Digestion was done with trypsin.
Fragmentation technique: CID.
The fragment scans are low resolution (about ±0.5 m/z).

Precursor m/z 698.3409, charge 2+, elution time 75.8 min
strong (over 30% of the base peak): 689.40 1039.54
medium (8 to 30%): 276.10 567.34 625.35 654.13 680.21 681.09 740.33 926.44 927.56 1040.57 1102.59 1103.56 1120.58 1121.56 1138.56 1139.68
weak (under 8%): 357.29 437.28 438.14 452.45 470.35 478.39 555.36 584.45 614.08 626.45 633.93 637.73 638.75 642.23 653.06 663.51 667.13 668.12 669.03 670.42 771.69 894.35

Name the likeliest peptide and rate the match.
1. EKVLGEDFSDTR, near certain

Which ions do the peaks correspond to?
276.10 y2, 357.29 b3, 452.45 b4-H2O, 470.35 b4, 478.39 y4, 625.35 y5, 626.45 y5 13C, 633.93 y11++, 689.40 parent-H2O++, 740.33 y6, 926.44 y8, 927.56 y8 13C, 1039.54 y9, 1040.57 y9 13C, 1102.59 b10-H2O, 1120.58 b10, 1138.56 y10, 1139.68 y10 13C